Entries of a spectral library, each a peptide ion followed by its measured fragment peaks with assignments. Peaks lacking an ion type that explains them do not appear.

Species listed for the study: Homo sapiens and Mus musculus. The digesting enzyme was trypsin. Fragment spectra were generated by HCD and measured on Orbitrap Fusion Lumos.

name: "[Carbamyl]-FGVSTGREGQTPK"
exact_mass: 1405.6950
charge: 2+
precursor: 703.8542
m_z: [1163.54, 244.17, 1060.54, 695.34, 694.85, 608.82, 248.10, 1062.50, 1135.55, 973.50, 530.77, 1216.63, 226.16, 319.18, 347.17, 345.21, 872.46, 163.09, 1043.51, 580.31, 1146.52, 191.08, 1145.53, 877.42, 1042.53, 147.11, 530.29, 1159.61, 659.34, 1034.50, 934.44, 487.26, 599.81, 748.37, 855.43, 434.20, 416.19, 849.42]
RelativeIntensity: [999, 982, 790, 756, 720, 407, 395, 285, 265, 204, 179, 177, 176, 170, 165, 156, 153, 141, 111, 101, 100, 95, 94, 85, 79, 76, 66, 57, 48, 48, 45, 44, 40, 40, 36, 34, 30, 29]
annotation: ["b_11", "y_2", "y_10", "prec-NH3++", "prec-H2O++", "y_12++", "b_2", "b_10", "a_11", "y_9", "y_10++", "y_12", "y_2-H2O", "a_3", "b_3", "y_3", "y_8", "a_1", "y_10-NH3", "y_11++", "b_11-NH3", "b_1", "b_11-H2O", "b_8", "y_10-H2O", "y_1", "y_5", "y_11", "y_6", "a_10", "b_9", "y_9++", "y_12-H2O++", "b_7", "y_8-NH3", "b_4", "b_4-H2O", "a_8"]
Reliability: 85%